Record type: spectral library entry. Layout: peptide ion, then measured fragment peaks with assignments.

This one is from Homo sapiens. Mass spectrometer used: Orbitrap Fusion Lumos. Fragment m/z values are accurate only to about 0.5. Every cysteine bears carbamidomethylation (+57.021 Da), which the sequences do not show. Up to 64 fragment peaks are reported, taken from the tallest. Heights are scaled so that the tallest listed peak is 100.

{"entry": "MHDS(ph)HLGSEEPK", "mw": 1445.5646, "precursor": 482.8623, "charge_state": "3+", "data": [[129.21, 36, "y1-H2O"], [130.04, 23], [147.15, 28, "y1"], [175.16, 17], [187.06, 16], [226.41, 25], [240.33, 24], [241.28, 17], [244.20, 100, "y2"], [252.19, 21], [256.14, 20], [259.16, 14], [269.14, 42, "b2"], [281.70, 30], [304.14, 14], [305.46, 14], [306.21, 14], [344.62, 20, "b5 2+"], [355.25, 36, "y9 3+ or y3-H2O"], [367.94, 15], [378.95, 15], [382.32, 31], [387.23, 20], [392.27, 16], [398.50, 14], [403.58, 24], [406.43, 35], [407.29, 14], [412.13, 30], [414.84, 15], [421.87, 14], [423.44, 36], [425.15, 36], [429.87, 30, "b7 2+"], [432.87, 16], [433.91, 39], [438.73, 41], [444.34, 25], [446.86, 23], [450.37, 55, "parent-H3PO4 3+"], [452.92, 15], [459.42, 27], [460.25, 22], [467.71, 17], [475.26, 20], [487.73, 19], [488.82, 20, "b9-H3PO4 2+"], [523.29, 24], [533.78, 15], [540.98, 41, "y10-H3PO4 2+"], [553.47, 15, "b10-H3PO4 2+"], [580.96, 21], [589.23, 17, "y5"], [590.37, 37], [594.96, 17], [609.32, 16], [625.26, 16], [646.36, 58, "y6"], [658.42, 14, "y11 2+"], [661.64, 16], [688.13, 22, "b5"], [704.25, 15], [837.40, 30], [851.47, 16]]}
Estimated confidence: 0.99

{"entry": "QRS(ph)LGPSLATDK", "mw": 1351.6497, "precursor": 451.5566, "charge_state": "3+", "data": [[129.06, 43, "y1-H2O"], [130.13, 15], [136.18, 14], [147.03, 41, "y1"], [155.13, 15], [157.16, 12], [167.12, 16], [173.28, 11], [175.11, 19], [185.10, 15], [201.12, 11], [211.67, 30], [217.52, 18], [240.09, 15], [244.13, 14, "y2-H2O"], [248.70, 20], [253.98, 15], [260.88, 14], [262.03, 51, "y2"], [267.21, 13, "b2-H2O"], [268.26, 11], [296.46, 15], [297.48, 12], [304.80, 11], [309.03, 11], [332.12, 13], [337.21, 11], [345.43, 12], [354.26, 20, "b3-H3PO4"], [363.27, 40, "y3"], [366.29, 60, "y7 2+"], [385.91, 22], [394.57, 15], [396.54, 19], [401.36, 11], [402.54, 26], [411.29, 11, "b8-H3PO4 2+"], [412.96, 14], [416.24, 47], [418.93, 93, "parent-H3PO4 3+"], [422.19, 15], [424.56, 13], [434.25, 98, "y4"], [439.16, 15], [467.33, 24, "b4-H3PO4"], [495.02, 13], [496.35, 18], [506.29, 14], [507.27, 27], [515.41, 13], [522.24, 13], [524.29, 94, "b5-H3PO4"], [547.35, 37, "y5"], [604.26, 33, "b11 2+ or b5-H2O"], [605.27, 49, "b5-NH3"], [616.31, 11], [622.30, 14, "b5"], [634.36, 100, "y6"], [644.45, 17], [690.41, 16], [713.51, 12], [731.54, 55, "y7"], [771.40, 17], [793.53, 11]]}
Estimated confidence: 0.99